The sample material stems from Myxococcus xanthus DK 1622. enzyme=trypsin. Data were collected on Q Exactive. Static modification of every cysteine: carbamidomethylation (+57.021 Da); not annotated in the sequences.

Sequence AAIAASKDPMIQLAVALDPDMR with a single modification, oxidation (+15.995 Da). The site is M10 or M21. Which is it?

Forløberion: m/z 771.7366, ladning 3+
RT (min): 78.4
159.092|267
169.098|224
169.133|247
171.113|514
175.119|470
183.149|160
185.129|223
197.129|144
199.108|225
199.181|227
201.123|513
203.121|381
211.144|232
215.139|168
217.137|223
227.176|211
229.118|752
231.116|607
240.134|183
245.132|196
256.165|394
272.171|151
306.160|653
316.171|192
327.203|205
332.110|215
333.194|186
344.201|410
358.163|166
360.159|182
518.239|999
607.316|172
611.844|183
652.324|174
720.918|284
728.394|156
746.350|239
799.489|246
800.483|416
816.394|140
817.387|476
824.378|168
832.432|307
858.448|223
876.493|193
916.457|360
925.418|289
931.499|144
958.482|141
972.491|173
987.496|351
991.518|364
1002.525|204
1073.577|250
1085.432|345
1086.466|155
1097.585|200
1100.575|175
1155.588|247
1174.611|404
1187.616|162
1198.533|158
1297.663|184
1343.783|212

Localization to M10 is in line with y2 at 306.160, y4 at 518.239 and y7 at 817.387; localization to M21 is not. The modification is on M10: AAIAASKDPM[Oxidation]IQLAVALDPDMR.

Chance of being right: 99%
Fragment ions: 175.119 is y1 +R, 306.160 is y2 +M, 518.239 is y4 +PD, 746.350 is y6 +LD, 817.387 is y7 +A, 916.457 is y8 +V, 987.496 is y9 +A, 1100.575 is y10 +L, 958.482 is y17^2+, 256.165 is b3 +AAI, 327.203 is b4 +A, 728.394 is b8, 972.491 is b10 +PM[Oxidation], 607.316 is b12^2+ +IQ
Probable second peptide in the scan: VEEIAAVADGIMVAR [z=2] - 229.118 is b2, 358.163 is b3, 832.432 is y8, 931.499 is y9, 1073.577 is y11